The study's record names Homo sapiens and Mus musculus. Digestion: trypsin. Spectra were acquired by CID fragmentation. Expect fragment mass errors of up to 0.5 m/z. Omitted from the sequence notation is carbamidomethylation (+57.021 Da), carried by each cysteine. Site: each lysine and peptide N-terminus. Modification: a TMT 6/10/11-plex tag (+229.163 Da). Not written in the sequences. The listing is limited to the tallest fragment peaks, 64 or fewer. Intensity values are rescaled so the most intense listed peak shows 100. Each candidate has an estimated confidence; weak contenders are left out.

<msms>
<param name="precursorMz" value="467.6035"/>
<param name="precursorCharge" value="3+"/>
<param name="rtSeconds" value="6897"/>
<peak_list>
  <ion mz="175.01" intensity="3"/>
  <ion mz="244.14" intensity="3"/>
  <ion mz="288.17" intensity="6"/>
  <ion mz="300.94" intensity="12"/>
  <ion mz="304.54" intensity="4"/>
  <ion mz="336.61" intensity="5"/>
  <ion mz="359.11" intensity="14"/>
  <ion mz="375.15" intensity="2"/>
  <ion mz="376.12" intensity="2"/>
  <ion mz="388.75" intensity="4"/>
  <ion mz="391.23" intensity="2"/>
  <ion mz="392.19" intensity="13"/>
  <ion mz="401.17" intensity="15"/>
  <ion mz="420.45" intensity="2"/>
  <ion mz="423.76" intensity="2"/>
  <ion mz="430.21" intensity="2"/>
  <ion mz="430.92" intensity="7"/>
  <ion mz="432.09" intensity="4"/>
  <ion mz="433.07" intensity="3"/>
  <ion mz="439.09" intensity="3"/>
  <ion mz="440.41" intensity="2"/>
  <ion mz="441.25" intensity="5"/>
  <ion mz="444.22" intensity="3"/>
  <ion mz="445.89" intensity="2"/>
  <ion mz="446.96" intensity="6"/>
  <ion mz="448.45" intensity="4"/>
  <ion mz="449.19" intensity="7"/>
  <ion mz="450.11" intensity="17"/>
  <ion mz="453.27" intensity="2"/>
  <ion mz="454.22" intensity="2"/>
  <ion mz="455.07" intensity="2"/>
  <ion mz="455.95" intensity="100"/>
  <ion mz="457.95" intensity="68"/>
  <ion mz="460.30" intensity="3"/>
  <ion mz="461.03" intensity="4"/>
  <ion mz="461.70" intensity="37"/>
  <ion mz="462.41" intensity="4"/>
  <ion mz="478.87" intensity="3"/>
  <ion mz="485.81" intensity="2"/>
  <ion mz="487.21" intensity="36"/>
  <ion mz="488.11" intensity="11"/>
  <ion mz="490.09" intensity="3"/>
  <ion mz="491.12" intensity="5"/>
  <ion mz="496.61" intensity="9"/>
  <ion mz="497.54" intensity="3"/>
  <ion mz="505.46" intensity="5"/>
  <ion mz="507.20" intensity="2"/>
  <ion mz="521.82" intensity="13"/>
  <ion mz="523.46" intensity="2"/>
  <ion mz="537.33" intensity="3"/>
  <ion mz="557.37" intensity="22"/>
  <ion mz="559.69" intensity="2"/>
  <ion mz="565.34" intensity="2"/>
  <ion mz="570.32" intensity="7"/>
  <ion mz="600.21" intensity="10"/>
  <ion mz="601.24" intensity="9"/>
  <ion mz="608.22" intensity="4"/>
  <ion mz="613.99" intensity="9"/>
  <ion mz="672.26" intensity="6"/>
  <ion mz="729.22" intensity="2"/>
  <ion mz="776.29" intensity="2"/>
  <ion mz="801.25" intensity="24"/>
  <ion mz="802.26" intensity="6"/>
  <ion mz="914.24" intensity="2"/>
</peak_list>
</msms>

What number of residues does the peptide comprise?
The peptide has 10 residues.

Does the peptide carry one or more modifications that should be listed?
No.

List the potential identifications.
  EIEAEIQALR 0.99

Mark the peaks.
175.01 y(1), 288.17 y(2), 300.94 y(5)++, 359.11 y(3) or b(1), 401.17 b(5)++ or y(7)++, 444.22 a(2), 454.22 b(2)-H2O, 457.95 b(6)++, 461.70 parent-H2O+++, 487.21 y(4), 488.11 y(4) isotope, 521.82 y(9)++ or b(7)++, 557.37 b(8)++, 600.21 y(5), 613.99 b(9)++, 672.26 b(4), 801.25 b(5), 802.26 b(5) isotope

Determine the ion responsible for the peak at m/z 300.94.
m/z: 300.94 | Ion: y(5)++ | Description: the last 5 residues (IQALR), charge 2+

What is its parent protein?
Neurofilament medium polypeptide (NEFM, P07197, Homo sapiens), residues 128 to 137 (shared; other genes: 1).

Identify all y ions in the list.
y1, y2, y4 and y5.